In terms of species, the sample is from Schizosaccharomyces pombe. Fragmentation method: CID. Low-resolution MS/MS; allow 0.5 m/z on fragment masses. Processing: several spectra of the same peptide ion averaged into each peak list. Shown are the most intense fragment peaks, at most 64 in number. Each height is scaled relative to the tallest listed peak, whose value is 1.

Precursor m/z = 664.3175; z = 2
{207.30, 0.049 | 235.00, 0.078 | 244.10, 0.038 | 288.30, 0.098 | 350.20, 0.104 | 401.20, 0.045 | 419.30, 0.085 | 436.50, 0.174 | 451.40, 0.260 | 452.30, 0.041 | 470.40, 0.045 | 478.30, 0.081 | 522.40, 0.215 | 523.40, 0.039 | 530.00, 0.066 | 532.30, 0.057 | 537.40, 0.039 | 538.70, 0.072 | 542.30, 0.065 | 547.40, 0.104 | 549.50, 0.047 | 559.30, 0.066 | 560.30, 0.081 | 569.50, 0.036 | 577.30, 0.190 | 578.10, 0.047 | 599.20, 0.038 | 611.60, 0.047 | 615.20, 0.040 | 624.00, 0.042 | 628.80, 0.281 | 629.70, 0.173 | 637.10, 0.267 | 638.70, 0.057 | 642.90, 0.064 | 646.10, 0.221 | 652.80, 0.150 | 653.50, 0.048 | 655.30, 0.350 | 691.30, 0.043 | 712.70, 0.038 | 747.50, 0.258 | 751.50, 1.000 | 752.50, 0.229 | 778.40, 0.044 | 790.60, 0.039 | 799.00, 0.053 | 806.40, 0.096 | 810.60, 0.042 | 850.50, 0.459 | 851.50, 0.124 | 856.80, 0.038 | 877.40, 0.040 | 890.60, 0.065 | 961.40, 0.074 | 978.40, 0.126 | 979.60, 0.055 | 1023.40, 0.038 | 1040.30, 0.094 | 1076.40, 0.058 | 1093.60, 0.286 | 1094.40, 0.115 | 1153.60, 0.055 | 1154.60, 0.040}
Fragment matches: 751.50: y6; 850.50: y7; 655.30: precursor-18(2+); 1093.60: y9; 451.40: y3; 752.50: y6 13C; 522.40: y4; 577.30: b5; 851.50: y7 13C; 1094.40: y9 13C; 350.20: b3; 547.40: y9(2+); 288.30: y2; 806.40: b7; 478.30: b4; 560.30: b5-17; 559.30: b5-18; 1153.60: b10; 207.30: a2; 778.40: a7; 691.30: b6; 452.30: y3 13C; 1154.60: b10 13C; 877.40: b8; 523.40: y4 13C; 1023.40: b9-17
Match: YADQVNDAYLR (99%)
Modifications: none
Formula: C58H86N16O20
Calculated mass: 1326.6204 Da
Share of listed intensity explained: 57%
Species: Schizosaccharomyces pombe
Stretches of unproven order: Y1-A2